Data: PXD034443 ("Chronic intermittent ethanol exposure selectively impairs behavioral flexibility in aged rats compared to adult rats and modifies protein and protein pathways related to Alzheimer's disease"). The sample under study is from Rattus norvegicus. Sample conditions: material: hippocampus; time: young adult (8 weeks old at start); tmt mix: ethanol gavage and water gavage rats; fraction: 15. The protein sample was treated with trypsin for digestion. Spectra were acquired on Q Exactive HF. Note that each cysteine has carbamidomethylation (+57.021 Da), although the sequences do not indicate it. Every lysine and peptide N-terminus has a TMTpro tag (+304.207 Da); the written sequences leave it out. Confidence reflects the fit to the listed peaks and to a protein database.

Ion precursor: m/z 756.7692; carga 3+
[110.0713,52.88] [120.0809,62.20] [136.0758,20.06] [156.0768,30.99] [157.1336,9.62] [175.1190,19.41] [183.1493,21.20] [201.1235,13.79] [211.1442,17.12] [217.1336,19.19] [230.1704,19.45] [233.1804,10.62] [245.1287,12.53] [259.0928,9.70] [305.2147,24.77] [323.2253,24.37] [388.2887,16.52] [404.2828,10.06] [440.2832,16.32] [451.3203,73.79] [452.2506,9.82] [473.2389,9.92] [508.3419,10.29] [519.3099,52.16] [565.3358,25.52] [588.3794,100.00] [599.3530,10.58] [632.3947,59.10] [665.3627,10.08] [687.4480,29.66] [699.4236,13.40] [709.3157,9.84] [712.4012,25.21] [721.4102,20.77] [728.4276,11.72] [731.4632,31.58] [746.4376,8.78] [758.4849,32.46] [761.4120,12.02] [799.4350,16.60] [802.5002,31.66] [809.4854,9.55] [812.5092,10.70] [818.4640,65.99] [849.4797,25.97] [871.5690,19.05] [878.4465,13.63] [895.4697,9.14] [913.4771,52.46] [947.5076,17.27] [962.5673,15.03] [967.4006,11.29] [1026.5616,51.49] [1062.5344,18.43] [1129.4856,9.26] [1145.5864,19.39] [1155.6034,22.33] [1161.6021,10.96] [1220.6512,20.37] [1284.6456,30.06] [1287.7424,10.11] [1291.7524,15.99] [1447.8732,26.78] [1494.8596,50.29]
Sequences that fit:
  M(ox)LFSNIEEILAVHK 99%
PTMs: oxidation on M1; Elemental formula: C91[13C]14H172N20[15N]4O28S; Intensity explained: 45%; Stretches of unproven order: none
What each peak is:
  110.07 immonium H
  120.08 immonium F
  305.21 tag ion
  451.32 y1
  452.25 b1
  565.34 b2
  588.38 y2
  687.45 y3
  712.40 b3
  758.48 y4
  799.44 b4
  849.48 b5-CH4SO
  871.57 y5
  895.47 b5-H2O
  913.48 b5
  962.57 b6-CH4SO
  1026.56 b6
  1155.60 b7
  1220.65 b8-CH4SO
  1284.65 b8